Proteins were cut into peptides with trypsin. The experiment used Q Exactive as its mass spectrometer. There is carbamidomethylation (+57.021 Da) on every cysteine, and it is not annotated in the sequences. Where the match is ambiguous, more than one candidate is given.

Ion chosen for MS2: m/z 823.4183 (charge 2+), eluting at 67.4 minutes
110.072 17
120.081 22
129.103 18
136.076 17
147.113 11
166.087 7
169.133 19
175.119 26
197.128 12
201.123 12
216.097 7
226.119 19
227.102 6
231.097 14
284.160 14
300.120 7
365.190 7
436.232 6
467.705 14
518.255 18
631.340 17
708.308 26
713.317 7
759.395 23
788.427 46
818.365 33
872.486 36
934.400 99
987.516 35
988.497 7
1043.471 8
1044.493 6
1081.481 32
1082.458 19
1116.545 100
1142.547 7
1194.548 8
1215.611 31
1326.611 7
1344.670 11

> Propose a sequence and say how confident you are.
LSTEVEDLQIEVDR 99%

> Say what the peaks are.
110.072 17 ?
120.081 22 ?
129.103 18 ?
136.076 17 ?
147.113 11 ?
166.087 7 ?
169.133 19 ?
175.119 26 y_1
197.128 12 ?
201.123 12 b_2
216.097 7 ?
226.119 19 ?
227.102 6 ?
231.097 14 ?
284.160 14 b_3-H2O
300.120 7 ?
365.190 7 ?
436.232 6 ?
467.705 14 ?
518.255 18 y_4
631.340 17 y_5
708.308 26 ?
713.317 7 ?
759.395 23 y_6
788.427 46 ?
818.365 33 ?
872.486 36 y_7
934.400 99 ?
987.516 35 y_8
988.497 7 ?
1043.471 8 ?
1044.493 6 ?
1081.481 32 ?
1082.458 19 ?
1116.545 100 y_9
1142.547 7 ?
1194.548 8 ?
1215.611 31 y_10
1326.611 7 ?
1344.670 11 y_11

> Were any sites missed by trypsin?
Missed cleavages: none.